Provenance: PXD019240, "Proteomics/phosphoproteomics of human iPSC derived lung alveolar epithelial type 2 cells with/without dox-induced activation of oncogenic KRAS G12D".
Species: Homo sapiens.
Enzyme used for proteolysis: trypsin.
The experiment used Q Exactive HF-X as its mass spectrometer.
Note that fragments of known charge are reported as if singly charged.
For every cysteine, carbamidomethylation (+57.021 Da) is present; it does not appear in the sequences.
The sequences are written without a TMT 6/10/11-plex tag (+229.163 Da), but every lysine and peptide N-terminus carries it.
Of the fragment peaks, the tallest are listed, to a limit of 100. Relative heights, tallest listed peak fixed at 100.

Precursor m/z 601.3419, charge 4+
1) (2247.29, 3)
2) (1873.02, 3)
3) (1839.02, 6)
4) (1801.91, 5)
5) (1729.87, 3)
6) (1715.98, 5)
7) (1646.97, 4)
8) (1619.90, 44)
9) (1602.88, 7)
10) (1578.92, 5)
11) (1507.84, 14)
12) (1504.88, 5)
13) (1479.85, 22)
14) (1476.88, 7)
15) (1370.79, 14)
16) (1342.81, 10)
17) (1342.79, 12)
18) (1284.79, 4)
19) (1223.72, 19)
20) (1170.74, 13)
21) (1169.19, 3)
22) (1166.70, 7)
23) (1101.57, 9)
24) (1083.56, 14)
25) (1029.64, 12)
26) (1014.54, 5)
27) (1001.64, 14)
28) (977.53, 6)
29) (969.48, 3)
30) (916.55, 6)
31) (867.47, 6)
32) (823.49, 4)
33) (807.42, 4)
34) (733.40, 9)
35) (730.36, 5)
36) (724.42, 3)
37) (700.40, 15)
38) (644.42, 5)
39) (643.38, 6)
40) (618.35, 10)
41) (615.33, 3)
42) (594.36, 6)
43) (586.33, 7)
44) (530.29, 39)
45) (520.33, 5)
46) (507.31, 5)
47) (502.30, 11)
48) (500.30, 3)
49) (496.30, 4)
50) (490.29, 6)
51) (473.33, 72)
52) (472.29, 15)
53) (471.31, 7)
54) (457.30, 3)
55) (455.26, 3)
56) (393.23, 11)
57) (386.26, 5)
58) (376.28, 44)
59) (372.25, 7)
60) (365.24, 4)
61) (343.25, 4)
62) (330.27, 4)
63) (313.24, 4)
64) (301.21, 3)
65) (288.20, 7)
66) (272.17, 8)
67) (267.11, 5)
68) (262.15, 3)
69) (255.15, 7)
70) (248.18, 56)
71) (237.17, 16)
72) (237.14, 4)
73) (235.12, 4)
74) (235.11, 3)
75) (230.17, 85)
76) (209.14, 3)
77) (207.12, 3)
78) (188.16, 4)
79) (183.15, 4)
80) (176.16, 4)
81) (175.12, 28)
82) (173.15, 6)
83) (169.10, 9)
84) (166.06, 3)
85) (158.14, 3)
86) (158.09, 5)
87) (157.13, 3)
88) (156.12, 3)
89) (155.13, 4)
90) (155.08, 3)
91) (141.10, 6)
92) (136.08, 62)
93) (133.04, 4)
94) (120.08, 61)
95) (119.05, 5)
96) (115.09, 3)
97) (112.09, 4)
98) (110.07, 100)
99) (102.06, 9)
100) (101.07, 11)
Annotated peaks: y1 376.28, y2 473.33, y2++ 237.17, b1 393.23, b2 530.29, b3 643.38, b4 700.40, b6 1170.74, b7 1284.79, b9 1504.88, b9+++ 502.30, b10 1619.90, b10-NH3 1602.88, a1 365.24, a9 1476.88, H immonium 110.07, F immonium 120.08, Y immonium 136.08, intact tag 230.17
Call: YHIGIKNGYDFYPK
Reliability: 99%
Other possibilities: none in contention
PTMs: only the fixed ones | Formula: C107[13C]12H175N22[15N]3O27 | Calculated mass: 2401.3403 Da | Matched intensity: 51% | Bond coverage: 10 of 13 | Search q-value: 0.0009 | Protein match: Tripeptidyl-peptidase 2 (TPP2, P29144) | Taxon: Homo sapiens | Measured neutral mass: 2401.338 Da